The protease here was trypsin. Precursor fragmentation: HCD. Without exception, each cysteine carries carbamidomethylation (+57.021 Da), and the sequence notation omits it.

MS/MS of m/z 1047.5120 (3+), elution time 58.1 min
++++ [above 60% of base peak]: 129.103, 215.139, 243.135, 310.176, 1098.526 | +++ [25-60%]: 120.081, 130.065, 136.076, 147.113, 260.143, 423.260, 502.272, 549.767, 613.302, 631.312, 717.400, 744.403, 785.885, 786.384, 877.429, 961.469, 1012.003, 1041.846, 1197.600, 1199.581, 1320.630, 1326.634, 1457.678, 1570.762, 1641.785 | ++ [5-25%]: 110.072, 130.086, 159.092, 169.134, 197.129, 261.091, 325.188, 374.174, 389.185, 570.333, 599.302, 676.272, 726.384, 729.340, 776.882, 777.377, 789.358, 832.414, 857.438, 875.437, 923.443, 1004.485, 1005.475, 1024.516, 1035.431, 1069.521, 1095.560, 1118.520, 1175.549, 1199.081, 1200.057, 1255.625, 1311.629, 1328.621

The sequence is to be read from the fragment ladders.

The precursor's neutral mass is 3139.514 Da, given m/z 1047.5120 and charge 3+.

y-ion series, C-terminus onward, starting at 19.018 (water plus a proton):
y1 147.113: +128.095 = K
y2 310.176: +163.063 = Y
y3 423.260: +113.084 = L/I
y4 570.333: +147.073 = F
y5 717.400: +147.067 = F
y6 832.414: +115.014 = D
y7 961.469: +129.055 = E
y8 1098.526: +137.057 = H
y9 1197.600: +99.074 = V
y10 1326.634: +129.034 = E
y11 1457.678: +131.044 = M
y13 1641.785: +184.107 = a gap, perhaps A + L/I
From the last y ion to the whole peptide (MH+): 1498.74 = a gap (residues unknown)

The b series is read from the N-terminus and starts from a proton (1.007):
b2 243.135: +242.128 = a gap, perhaps E + L/I, or K + N
b3 374.174: +131.039 = M
b4 502.272: +128.098 = K
b5 631.312: +129.040 = E
b6 744.403: +113.091 = L/I
b7 875.437: +131.034 = M
b8 1004.485: +129.048 = E
b9 1118.520: +114.035 = N
b10 1175.549: +57.029 = G
b? 1570.762: +395.213 = a gap (residues unknown)

b 1175.549 plus y 1641.785 differs from the neutral mass plus two protons by 324.19 = a gap (residues unknown)
b 1570.762 plus y 1641.785 differs from the neutral mass plus two protons by 71.02 = A
b 1570.762 plus y 1457.678 differs from the neutral mass plus two protons by 113.09 = L/I

Result: <242.128>MKELMENG<324.19>ALMEVHEDFFLYK, incomplete where a mass is shown. Leu and Ile weigh the same, so both are written L.

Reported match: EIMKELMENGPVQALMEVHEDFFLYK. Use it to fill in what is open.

EI accounts for the 242.128 gap (calc. 242.127).
PVQ accounts for the 324.19 gap (calc. 324.180).
Peptide mass: 3139.507 Da (calculated).

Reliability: 99%
Peak assignments: {"110.072": "H immonium", "120.081": "F immonium", "129.103": "y(1)-H2O", "130.086": "y(1)-NH3", "136.076": "Y immonium", "147.113": "y(1)", "169.134": "internal-PV-CO", "197.129": "internal-PV", "215.139": "a(2)", "243.135": "b(2)", "260.143": "internal-MK", "261.091": "internal-ME", "310.176": "y(2)", "325.188": "internal-PVQ", "374.174": "b(3)", "389.185": "internal-MKE", "423.260": "y(3)", "502.272": "b(4)", "549.767": "y(8)++", "570.333": "y(4)", "599.302": "y(9)++", "613.302": "b(5)-H2O", "631.312": "b(5)", "717.400": "y(5)", "726.384": "b(6)-H2O", "729.340": "y(11)++", "744.403": "b(6)", "776.882": "b(14)-H2O++", "777.377": "b(14)-NH3++", "785.885": "b(14)++", "786.384": "b(14)++ isotope", "832.414": "y(6)", "857.438": "b(7)-H2O", "875.437": "b(7)", "961.469": "y(7)", "1004.485": "b(8)", "1012.003": "y(17)++", "1041.846": "p-NH3+++", "1098.526": "y(8)", "1118.520": "b(9)", "1175.549": "b(10)", "1197.600": "y(9)", "1199.081": "y(20)++", "1199.581": "y(20)++ isotope", "1255.625": "y(21)++", "1311.629": "y(22)-NH3++", "1326.634": "y(10)", "1457.678": "y(11)", "1570.762": "b(14)", "1641.785": "y(13)"}